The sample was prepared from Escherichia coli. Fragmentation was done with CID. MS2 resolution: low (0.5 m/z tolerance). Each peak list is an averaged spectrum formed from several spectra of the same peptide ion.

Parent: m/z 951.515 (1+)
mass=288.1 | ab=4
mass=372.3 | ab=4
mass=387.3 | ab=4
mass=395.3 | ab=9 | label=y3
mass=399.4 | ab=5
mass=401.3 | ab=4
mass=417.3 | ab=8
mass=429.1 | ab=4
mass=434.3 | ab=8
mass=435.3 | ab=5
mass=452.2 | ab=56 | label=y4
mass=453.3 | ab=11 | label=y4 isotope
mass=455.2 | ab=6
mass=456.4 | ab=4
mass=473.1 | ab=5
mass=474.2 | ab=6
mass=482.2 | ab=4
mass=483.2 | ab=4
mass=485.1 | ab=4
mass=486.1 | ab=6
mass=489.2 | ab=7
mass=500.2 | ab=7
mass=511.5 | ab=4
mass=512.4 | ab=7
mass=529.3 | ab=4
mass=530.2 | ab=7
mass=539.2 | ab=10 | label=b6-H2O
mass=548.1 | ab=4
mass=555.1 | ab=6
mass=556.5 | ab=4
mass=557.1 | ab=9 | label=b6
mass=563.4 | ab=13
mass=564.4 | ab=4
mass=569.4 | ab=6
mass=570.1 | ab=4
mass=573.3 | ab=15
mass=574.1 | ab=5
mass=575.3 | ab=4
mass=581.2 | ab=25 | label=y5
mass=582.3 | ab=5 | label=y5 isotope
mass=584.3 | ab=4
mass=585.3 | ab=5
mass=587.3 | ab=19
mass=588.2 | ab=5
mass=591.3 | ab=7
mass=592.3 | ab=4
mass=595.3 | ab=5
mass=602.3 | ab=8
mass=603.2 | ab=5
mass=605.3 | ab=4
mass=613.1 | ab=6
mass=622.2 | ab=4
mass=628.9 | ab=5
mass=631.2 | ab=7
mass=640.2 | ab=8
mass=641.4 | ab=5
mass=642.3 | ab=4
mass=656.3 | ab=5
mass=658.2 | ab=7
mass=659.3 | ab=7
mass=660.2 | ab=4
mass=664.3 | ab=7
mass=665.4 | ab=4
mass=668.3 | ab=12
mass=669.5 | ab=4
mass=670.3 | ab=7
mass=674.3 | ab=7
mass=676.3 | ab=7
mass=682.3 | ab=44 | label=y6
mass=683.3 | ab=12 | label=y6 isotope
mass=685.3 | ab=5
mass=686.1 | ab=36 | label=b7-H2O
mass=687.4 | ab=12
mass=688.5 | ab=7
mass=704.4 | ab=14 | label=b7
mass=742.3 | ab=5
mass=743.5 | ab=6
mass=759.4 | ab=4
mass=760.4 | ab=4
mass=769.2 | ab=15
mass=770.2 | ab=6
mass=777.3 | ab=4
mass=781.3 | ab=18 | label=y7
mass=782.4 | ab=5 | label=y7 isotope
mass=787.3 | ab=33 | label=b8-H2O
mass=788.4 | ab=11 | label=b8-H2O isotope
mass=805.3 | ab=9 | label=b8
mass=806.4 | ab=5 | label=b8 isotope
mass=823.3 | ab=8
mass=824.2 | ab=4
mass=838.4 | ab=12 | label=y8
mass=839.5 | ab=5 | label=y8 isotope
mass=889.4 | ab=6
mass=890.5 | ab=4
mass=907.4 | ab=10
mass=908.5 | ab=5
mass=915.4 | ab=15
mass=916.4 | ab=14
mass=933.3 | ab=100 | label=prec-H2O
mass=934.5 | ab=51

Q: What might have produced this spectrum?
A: IGVTEGFTK
Probability: 99%

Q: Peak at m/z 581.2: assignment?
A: m/z 581.2 is identified as y5, representing the last 5 residues (EGFTK), charge 1+.

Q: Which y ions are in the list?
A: y3, y4, y5, y6, y7 and y8.

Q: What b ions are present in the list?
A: b6, b7 and b8.